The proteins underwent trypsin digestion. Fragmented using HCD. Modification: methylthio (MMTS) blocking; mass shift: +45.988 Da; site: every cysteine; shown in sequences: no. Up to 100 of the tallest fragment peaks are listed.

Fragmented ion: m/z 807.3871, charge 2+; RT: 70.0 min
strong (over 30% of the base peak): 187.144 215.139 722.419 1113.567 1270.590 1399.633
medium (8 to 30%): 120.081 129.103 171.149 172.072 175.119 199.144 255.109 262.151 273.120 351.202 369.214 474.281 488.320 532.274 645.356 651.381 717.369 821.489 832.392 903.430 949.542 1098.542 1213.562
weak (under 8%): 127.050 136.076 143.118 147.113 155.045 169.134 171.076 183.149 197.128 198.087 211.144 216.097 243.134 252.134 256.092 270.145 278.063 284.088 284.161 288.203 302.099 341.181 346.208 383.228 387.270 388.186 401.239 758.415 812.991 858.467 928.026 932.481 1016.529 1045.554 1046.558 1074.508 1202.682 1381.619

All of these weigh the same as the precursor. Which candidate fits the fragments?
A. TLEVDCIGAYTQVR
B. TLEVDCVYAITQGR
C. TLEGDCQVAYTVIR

Option C.

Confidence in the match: secure
Annotation:
| m/z | ion |
|---|---|
| 136.076 | imm(Y) |
| 175.119 | y1+ |
| 187.144 | a2+ |
| 197.128 | b2-H2O+ |
| 215.139 | b2+ |
| 243.134 | int. LE |
| 278.063 | int. CQ |
| 284.088 | int. EGD-H2O |
| 288.203 | y2+ |
| 302.099 | int. EGD |
| 387.270 | y3+ |
| 488.320 | y4+ |
| 651.381 | y5+ |
| 722.419 | y6+ |
| 821.489 | y7+ |
| 949.542 | y8+ |
| 1098.542 | y9+ |
| 1213.562 | y10+ |
| 1270.590 | y11+ |
| 1381.619 | y12-H2O+ |
| 1399.633 | y12+ |